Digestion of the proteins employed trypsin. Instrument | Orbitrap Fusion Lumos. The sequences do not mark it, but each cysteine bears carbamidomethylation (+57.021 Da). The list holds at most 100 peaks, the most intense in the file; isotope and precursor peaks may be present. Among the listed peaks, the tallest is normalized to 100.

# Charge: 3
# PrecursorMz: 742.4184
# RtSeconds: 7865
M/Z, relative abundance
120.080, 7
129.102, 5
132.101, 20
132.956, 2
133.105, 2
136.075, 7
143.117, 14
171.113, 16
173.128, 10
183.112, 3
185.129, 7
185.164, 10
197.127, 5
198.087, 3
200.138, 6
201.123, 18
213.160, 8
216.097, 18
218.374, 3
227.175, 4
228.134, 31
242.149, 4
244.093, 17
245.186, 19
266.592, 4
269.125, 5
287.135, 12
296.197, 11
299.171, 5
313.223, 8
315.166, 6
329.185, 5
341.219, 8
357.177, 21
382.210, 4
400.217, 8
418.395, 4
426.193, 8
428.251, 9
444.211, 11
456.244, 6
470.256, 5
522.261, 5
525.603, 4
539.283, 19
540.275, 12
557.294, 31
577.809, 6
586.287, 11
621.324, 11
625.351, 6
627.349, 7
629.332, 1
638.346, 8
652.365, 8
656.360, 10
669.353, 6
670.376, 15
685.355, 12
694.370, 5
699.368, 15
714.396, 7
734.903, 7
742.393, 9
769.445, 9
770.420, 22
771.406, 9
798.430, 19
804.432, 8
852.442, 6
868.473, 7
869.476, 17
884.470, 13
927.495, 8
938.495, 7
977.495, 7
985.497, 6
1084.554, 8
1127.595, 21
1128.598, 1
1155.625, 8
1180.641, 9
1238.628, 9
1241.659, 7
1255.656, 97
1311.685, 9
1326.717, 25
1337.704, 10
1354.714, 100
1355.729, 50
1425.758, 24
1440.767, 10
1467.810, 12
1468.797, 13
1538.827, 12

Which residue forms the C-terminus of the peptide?
L/I = leucine or isoleucine.

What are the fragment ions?
132.10 y1, 245.19 y2, 201.12 b2, 428.25 b4, 557.29 b5, 670.38 b6, 769.45 b7, 884.47 b8, 1127.60 b10, 1255.66 b11, 1354.71 b12, 1467.81 b13, 1538.83 b14, 227.18 y2-H2O, 341.22 y4-H2O, 183.11 b2-H2O, 296.20 b3-H2O, 539.28 b5-H2O, 540.28 b5-NH3, 652.37 b6-H2O, 1238.63 b11-NH3, 1337.70 b12-NH3, 669.35 b12-NH3++, 804.43 b15-H2O++, 868.47 b16-H2O++, 173.13 a2, 1326.72 a12, 143.12 int. IG-CO, 171.11 int. IG, 185.13 int. LA, 185.16 int. IV-CO, 198.09 int. SQ-H2O, 200.14 int. IN-CO, 213.16 int. IV, 216.10 int. SQ, 228.13 int. IN, 242.15 int. QI, 244.09 int. NE, 269.13 int. ASQ-H2O, 287.14 int. ASQ, 299.17 int. QIG, 315.17 int. SIN, 357.18 int. INE, 400.22 int. LASQ, 444.21 int. SINE, 456.24 int. NEIV, 133.11 y1 isotope, 1128.60 b10 isotope

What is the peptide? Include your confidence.
LSINEIVDKDQVLASQIGGLL
Est. probability: 99%
Could also be: n/a

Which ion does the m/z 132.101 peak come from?
The signal at m/z 132.101 corresponds to y1, namely the last residue (L), charge 1+.

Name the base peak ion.
m/z 1354.714 is b12: the first 12 residues (LSINEIVDKDQV), charge 1+.

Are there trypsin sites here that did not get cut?
It contains 1, located after K9.